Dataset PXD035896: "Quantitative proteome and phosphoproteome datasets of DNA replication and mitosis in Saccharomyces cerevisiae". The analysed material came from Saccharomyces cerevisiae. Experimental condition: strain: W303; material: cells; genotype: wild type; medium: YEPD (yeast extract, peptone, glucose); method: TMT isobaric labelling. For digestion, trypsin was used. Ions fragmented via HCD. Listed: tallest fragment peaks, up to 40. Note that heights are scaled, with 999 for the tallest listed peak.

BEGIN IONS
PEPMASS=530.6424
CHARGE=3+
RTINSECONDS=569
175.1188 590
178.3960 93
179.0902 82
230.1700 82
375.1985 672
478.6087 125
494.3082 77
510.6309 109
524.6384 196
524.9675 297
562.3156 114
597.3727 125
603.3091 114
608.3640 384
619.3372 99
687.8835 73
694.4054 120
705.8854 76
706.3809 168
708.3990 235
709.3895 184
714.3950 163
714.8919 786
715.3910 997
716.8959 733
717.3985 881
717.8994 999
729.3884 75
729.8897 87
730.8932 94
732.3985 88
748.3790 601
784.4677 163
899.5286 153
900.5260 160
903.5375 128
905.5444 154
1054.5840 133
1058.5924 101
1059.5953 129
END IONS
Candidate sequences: no confident match
Neutral mass: 1588.905 Da